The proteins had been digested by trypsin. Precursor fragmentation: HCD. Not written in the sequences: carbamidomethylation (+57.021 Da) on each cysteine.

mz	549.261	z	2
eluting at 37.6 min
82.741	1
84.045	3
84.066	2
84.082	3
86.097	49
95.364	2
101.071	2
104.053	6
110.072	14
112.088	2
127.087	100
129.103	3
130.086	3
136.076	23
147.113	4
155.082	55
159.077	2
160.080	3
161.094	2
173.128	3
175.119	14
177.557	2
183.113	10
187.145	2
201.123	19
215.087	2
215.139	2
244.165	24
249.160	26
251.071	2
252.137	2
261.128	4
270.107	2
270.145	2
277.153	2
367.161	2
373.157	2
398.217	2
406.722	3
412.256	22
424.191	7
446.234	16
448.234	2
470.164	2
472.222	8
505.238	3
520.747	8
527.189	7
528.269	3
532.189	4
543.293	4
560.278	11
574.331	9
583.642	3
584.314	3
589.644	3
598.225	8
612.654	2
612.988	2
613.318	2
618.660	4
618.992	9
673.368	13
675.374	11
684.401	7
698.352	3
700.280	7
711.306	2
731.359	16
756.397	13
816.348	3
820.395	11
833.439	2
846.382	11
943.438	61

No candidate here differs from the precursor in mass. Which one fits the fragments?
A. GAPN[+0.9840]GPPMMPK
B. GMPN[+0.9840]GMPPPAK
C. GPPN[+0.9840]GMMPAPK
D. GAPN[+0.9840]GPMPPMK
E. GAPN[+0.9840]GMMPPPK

GPPN[+0.9840]GMMPAPK, listed as C.

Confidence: 0.99
Annotated peaks:
m/z 84.08: imm K-NH3
m/z 104.05: imm M
m/z 127.09: a2+
m/z 129.10: y1-H2O+
m/z 130.09: y1-NH3+
m/z 147.11: y1+
m/z 155.08: b2+
m/z 244.17: y2+
m/z 252.14: b3+
m/z 270.11: internal PN[+0.9840]G
m/z 367.16: b4+
m/z 412.26: y4+
m/z 472.22: y9++
m/z 520.75: y10++
m/z 532.19: internal PN[+0.9840]GMM
m/z 543.29: y5+
m/z 731.36: y7+
m/z 846.38: y8+
m/z 943.44: y9+